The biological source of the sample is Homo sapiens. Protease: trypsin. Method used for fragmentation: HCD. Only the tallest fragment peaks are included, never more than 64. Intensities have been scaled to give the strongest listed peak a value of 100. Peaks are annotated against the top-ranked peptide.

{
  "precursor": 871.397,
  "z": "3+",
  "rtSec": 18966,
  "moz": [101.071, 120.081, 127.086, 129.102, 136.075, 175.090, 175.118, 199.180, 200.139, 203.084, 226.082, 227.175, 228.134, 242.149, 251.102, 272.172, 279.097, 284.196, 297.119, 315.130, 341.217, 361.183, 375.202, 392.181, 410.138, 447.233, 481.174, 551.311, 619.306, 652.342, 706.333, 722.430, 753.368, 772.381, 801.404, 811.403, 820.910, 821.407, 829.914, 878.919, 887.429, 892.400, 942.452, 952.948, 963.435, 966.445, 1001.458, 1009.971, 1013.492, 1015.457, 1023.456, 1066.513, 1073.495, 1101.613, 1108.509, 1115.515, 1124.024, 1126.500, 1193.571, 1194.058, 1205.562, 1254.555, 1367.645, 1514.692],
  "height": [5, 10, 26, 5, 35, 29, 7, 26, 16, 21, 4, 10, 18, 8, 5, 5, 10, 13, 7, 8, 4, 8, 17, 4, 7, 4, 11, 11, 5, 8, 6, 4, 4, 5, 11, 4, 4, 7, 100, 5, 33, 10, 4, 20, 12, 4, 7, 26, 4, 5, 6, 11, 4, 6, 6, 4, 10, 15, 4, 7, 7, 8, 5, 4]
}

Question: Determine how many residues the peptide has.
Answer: 23 residues long.

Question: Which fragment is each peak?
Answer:
175.118	y1
272.172	y2
1101.613	y9
551.311	y9++
652.342	y11++
801.404	y14++
829.914	y15++
887.429	y16++
952.948	y17++
1009.971	y18++
1066.513	y19++
1124.024	y20++
1205.562	y21++
203.084	b2
481.174	b4
722.430	y6-NH3
820.910	y15-H2O++
821.407	y15-NH3++
878.919	y16-NH3++
1001.458	y18-NH3++
1115.515	y20-NH3++
175.090	a2
200.139	internal LN-CO
228.134	internal LN
251.102	internal YD-CO
279.097	internal YD
392.181	internal YDL
410.138	internal MYD
120.081	imm(F)
136.075	imm(Y)

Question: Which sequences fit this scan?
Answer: AMYDLNMN(deam)GPSNSDFTNPLTRPR, 99%

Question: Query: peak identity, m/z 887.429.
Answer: At m/z 887.429 the ion is y16++, which denotes the last 16 residues (NGPSNSDFTNPLTRPR), charge 2+.

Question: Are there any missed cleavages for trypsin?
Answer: None.

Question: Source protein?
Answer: Kelch-like protein 10 (KLHL10, Q6JEL2), residues 265 to 287.

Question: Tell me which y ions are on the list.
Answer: y1, y2, y9, y11, y14, y15, y16, y17, y18, y19, y20 and y21.